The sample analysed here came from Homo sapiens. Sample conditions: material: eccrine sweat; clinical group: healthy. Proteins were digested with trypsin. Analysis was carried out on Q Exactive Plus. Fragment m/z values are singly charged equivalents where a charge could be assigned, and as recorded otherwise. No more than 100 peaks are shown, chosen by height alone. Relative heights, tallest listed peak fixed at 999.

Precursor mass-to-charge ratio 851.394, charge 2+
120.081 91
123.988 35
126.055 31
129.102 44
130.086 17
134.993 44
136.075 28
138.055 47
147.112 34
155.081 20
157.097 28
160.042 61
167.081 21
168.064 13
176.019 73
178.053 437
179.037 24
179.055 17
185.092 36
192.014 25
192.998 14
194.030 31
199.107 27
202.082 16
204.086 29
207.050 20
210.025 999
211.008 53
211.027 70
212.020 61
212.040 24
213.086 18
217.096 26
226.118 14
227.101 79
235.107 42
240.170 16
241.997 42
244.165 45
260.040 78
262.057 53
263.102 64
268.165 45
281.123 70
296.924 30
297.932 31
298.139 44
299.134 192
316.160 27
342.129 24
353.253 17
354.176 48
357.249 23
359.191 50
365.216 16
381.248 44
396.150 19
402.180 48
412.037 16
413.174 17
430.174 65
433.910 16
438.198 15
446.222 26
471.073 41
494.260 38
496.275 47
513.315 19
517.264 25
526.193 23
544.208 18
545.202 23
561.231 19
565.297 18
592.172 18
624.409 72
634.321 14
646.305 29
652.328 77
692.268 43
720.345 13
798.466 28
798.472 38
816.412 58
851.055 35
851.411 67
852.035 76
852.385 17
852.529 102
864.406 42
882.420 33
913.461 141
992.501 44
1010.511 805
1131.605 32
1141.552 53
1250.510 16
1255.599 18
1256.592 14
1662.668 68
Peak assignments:
ion	m/z
y1 +K	147.112
y3 +PD	359.191
y4 +S	446.222
y5 +A	517.264
y6 +E	646.305
y8 +GI	816.412
y9 +P	913.461
y10 +P	1010.511
y11 +M	1141.552
y12 +N	1255.599
y14²⁺ +PS	720.345
b2 +FD	263.102
b5 +PSN	561.231
b6 +M	692.268
y1-H2O	129.102
y1-NH3	130.086
y10-H2O	992.501
b5-NH3	544.208
a2	235.107
PGI internal	268.165
PSN-H2O internal	281.123
PSN internal	299.134
PPGI internal	365.216
PSNM internal	430.174
PPGIE internal	494.260
PPGIEA internal	565.297
immonium F	120.081
y12 13C	1256.592
Best candidate: FDPSNMPPGIEASPDK, very strong, 99%
Molecular formula: C74H112N18O26S | Monoisotopic mass: 1700.7716 Da | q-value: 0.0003 | Source protein: Catalase (CAT, P04040) | Protein positions: 334-349 | Organism: Homo sapiens | Termini: one end was not made by the enzyme | Order not fixed by the main ion series: F1-D2, P3-S4, G9-I10, P14-D15